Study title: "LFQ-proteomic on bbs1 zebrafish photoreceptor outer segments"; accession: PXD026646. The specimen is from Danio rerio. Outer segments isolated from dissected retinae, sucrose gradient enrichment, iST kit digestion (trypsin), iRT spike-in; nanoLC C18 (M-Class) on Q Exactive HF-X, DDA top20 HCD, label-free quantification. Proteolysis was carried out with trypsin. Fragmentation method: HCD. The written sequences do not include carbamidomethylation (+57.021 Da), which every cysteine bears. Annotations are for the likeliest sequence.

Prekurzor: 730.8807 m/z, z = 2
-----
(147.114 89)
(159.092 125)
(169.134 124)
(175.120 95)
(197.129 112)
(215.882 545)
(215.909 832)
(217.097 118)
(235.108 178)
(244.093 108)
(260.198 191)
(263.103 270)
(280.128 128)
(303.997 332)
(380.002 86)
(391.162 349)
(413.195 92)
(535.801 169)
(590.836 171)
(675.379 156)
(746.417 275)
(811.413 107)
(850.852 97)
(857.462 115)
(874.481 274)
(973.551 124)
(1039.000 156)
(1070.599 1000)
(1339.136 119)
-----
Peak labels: 147.114 (y1), 260.198 (y2), 675.379 (y5), 746.417 (y6), 874.481 (y7), 973.551 (y8), 1070.599 (y9), 535.801 (y9 2+), 263.103 (b2), 391.162 (b3), 857.462 (y7-NH3), 590.836 (y10-H2O 2+), 235.108 (a2), 169.134 (internal PV-CO), 197.129 (internal PV), 244.093 (internal DQ), 159.092 (imm(W))
Top hit: FDQPVQATQWLK
Probability correct: 99%
Alternative assignments: nothing close
Modified residues: none
Formula: C68H101N17O19
Monoisotopic mass: 1459.7460 Da
Share of listed intensity explained: 59%
Cleavages seen: 8 of 11
From protein: Small ribosomal subunit protein mS29 (dap3, A5PLH1)
Protein's organism: Danio rerio
Measured neutral mass: 1459.747 Da